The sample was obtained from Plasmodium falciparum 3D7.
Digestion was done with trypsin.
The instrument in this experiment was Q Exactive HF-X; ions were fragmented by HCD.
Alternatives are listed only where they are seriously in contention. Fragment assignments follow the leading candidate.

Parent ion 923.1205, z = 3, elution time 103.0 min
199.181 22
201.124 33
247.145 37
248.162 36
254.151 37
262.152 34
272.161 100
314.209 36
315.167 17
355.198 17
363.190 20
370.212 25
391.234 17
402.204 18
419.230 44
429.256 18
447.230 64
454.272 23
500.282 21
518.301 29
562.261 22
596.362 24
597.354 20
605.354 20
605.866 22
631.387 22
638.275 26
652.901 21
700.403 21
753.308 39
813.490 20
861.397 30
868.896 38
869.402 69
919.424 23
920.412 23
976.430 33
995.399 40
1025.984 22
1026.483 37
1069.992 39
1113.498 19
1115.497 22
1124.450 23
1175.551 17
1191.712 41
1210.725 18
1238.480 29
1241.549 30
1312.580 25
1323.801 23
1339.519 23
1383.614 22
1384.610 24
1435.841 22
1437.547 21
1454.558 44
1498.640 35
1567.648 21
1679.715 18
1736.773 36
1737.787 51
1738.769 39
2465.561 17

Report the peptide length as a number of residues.
Residues: 24.

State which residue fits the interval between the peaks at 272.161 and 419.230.
The peaks are 147.069 apart, matching phenylalanine (F) with residue mass 147.068.

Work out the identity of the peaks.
{"y2": 248.16, "b3-H2O": 254.15, "b3": 272.16, "internal LSI": 314.21, "y3": 363.19, "a4": 391.23, "b4": 419.23, "b5-H2O": 500.28, "b5": 518.30, "b6": 631.39, "y5": 638.28, "b7-H2O": 700.40, "y6": 753.31, "b8-H2O": 813.49, "y8": 995.40, "y9": 1124.45, "y10": 1238.48, "y11": 1339.52, "y12-NH3": 1437.55, "y12": 1454.56, "y13": 1567.65}

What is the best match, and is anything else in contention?
TAVFVLSILQQLDTNENQDM[Oxidation]QDTK
Match probability: 0.99
Not ruled out: none in contention

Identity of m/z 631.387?
The peak at m/z 631.387 belongs to b6, i.e. the first 6 residues (TAVFVL), charge 1+.